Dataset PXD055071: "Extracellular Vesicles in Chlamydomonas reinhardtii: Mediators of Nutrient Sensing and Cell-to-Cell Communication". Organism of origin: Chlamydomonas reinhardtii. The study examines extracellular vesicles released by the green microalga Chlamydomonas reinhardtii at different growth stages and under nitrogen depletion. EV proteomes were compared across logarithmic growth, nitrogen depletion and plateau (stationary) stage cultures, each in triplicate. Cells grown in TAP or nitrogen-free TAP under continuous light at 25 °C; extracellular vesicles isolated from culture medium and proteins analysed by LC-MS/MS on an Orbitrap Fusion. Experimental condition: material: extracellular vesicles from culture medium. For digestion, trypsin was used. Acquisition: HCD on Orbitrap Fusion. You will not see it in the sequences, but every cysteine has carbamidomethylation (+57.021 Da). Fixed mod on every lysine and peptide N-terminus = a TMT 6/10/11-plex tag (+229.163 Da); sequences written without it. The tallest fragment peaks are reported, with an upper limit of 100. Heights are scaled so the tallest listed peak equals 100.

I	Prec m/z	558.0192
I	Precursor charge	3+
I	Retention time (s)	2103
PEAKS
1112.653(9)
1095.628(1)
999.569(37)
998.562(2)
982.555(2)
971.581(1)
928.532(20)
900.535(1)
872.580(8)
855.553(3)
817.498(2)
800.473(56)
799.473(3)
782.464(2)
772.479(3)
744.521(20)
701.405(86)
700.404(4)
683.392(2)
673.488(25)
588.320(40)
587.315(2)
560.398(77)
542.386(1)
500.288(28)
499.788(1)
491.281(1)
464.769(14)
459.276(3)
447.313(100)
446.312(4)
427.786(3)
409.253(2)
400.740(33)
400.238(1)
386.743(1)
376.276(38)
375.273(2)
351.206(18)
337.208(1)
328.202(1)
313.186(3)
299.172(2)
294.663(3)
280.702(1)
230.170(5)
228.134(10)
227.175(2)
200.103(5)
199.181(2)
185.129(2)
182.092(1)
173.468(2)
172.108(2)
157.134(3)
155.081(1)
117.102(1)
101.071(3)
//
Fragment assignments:
376.276 → y1 +K
447.313 → y2 +A
560.398 → y3 +L
280.702 → y3²⁺
673.488 → y4 +L
744.521 → y5 +A
872.580 → y6 +Q
459.276 → b2 +TQ
588.320 → b3 +E
701.405 → b4 +L
800.473 → b5 +V
928.532 → b6 +Q
999.569 → b7 +A
1112.653 → b8 +L
542.386 → y3-H2O
855.553 → y6-NH3
683.392 → b4-H2O
782.464 → b5-H2O
1095.628 → b8-NH3
772.479 → a5
900.535 → a6
971.581 → a7
157.134 → internal-AL-CO
172.108 → internal-QA-CO
185.129 → internal-AL
199.181 → internal-LL-CO
200.103 → internal-QA
227.175 → internal-LL
228.134 → internal-VQ
299.172 → internal-VQA
313.186 → internal-QAL
101.071 → immonium Q
230.170 → intact tag
Leading candidate: TQELVQALLAK
Assignment confidence: 0.99
Elemental formula: C70[13C]8H136N16[15N]2O21; Calculated mass: 1671.0337 Da; Precursor error: +1.3 ppm; Cleavages seen: 9 of 10; Taxon: Chlamydomonas reinhardtii; Observed mass: 1671.036 Da